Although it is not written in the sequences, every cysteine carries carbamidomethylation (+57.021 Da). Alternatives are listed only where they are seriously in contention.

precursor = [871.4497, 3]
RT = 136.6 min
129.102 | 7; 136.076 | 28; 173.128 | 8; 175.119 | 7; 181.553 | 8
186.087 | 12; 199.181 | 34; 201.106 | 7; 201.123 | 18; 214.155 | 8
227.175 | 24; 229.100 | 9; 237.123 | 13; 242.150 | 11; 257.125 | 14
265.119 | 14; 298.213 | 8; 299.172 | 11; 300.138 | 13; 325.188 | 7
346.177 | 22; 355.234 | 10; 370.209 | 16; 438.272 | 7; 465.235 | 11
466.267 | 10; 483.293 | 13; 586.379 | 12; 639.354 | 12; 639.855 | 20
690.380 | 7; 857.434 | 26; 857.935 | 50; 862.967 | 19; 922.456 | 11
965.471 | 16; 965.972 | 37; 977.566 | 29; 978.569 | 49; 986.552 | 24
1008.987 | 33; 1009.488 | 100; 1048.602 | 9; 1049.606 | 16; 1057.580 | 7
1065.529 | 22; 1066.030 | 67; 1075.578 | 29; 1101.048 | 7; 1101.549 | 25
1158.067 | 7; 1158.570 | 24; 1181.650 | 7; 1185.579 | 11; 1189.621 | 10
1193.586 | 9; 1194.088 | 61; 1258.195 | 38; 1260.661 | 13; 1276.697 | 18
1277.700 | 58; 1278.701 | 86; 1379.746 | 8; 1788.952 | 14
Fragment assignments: y1 175.12, y4 586.38, y14++ 857.43, y16++ 965.47, y17++ 1008.99, y18++ 1065.53, y19++ 1101.05, y20++ 1158.07, y21++ 1193.59, b2 227.18, b3 298.21, b5 483.29, b5-NH3 466.27, a2 199.18, y14++ iso1 857.94
Ranking:
  IIANALSSEPACLAEIEEDK[+56.0262]ARR - 35%
  another sequence or form - 65%

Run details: Species in the dataset: Escherichia coli and Homo sapiens. Conditions of this sample: strain: A549; material: cells; treatment: 4% formaldehyde fixation; dose: 1 mM labeling reagent; time: 30 min labeling; medium: Ham's F-12K with 10% FBS. Protein cleavage by trypsin. Data were collected with HCD fragmentation on Orbitrap Eclipse.